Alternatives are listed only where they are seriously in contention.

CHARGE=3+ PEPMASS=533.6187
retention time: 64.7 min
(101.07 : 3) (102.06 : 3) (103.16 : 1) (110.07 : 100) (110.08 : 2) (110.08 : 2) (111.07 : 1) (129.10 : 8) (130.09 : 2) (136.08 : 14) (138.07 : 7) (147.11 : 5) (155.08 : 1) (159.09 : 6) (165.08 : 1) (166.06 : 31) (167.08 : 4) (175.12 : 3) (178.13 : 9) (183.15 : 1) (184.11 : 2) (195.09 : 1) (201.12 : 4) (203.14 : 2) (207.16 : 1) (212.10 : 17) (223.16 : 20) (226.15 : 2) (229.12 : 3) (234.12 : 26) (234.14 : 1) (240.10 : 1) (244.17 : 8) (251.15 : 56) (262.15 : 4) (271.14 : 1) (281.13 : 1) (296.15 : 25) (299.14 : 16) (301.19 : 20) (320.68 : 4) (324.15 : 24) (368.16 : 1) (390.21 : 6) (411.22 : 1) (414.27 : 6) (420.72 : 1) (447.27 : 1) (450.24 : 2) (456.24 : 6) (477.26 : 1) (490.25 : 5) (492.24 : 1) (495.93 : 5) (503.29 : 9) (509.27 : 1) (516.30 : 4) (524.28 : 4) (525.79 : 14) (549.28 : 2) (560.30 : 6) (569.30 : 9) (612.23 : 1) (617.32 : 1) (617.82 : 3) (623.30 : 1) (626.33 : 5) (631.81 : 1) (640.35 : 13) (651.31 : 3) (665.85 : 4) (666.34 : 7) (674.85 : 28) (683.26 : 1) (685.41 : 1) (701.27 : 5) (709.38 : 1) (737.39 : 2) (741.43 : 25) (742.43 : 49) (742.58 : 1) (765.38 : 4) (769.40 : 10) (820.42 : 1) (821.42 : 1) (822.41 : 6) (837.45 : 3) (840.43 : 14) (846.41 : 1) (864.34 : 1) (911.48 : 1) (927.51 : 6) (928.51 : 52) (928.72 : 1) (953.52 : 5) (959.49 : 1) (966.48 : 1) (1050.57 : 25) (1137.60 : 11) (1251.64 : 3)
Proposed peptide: LHPNSPLAEHLQSR 0.99
Mods: none; Formula: C69H111N23O21; Calculated monoisotopic mass: 1597.8325 Da; Mass error: +1.1 ppm; Cleavages seen: 13 of 13; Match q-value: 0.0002; Source protein: Terpene cyclase/mutase family member (LSS, A0A8V0YMK4); Protein positions: 769-782; Measured neutral mass: 1597.834 Da; Order not shown by the fragments: none
Annotation: immonium Q 101.07, immonium E 102.06, immonium H 110.07, y1 175.12, int. PN-CO 184.11, int. PN 212.10, a2 223.16, b2 251.15, y2 262.15, int. PNS-H2O 281.13, int. PNS 299.14, y5²⁺ 320.68, y3 390.21, int. PLAE 411.22, y7²⁺ 420.72, y12³⁺ 450.24, y8²⁺ 477.26, y13³⁺ 495.93, y4 503.29, int. PNSPL 509.27, y9²⁺ 525.79, b5 549.28, y10-H2O²⁺ 560.30, y10²⁺ 569.30, y11-H2O²⁺ 617.32, y11²⁺ 626.33, y5 640.35, y12-H2O²⁺ 665.85, y12-NH3²⁺ 666.34, y12²⁺ 674.85, y6 769.40, y7 840.43, y8 953.52, b9 959.49, y9 1050.57, y10 1137.60, y11 1251.64

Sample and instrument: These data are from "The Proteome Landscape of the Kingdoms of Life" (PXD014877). Recorded for this sample: organism: Gallus gallus; fraction: high-pH fraction 7. Digested with trypsin. Which instrument and fragmentation? Q Exactive and HCD.